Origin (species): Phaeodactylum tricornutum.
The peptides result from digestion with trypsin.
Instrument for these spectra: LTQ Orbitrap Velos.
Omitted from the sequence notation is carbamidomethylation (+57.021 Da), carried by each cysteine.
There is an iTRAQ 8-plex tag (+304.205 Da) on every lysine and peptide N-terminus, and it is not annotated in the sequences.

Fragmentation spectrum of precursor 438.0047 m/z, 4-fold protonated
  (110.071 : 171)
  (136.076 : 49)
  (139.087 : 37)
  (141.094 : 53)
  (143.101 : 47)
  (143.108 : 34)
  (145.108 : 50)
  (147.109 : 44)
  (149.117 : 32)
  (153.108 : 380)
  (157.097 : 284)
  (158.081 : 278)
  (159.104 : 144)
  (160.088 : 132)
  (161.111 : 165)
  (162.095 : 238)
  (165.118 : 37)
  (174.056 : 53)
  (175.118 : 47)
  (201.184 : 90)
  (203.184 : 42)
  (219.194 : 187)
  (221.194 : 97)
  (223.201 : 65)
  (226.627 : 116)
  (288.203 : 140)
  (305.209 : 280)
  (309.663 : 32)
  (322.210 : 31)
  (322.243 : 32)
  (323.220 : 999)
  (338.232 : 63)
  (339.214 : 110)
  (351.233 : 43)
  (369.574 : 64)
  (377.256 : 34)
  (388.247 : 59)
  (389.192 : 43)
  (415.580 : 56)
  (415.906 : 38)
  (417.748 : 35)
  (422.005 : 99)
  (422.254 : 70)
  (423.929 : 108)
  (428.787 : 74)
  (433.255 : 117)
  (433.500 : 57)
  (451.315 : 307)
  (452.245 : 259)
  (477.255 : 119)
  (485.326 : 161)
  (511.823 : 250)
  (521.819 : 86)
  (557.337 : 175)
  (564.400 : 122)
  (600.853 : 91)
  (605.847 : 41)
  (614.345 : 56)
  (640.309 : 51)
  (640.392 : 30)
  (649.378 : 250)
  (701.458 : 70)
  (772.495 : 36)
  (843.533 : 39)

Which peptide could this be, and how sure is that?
{"M[Oxidation]PSAAQAAHLK": "99%"}

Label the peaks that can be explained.
Imm-H	110.071
cleaved tag	305.209
y3²⁺	351.233
prec-CH4SO⁴⁺	422.005
prec-CH4SO⁴⁺ 13C	422.254
y10³⁺	433.255
prec-H2O⁴⁺	433.500
y1	451.315
b1	452.245
y7²⁺	521.819
y8²⁺	557.337
y2	564.400
y9²⁺	600.853
y10²⁺	649.378
y3	701.458
y4	772.495
y5	843.533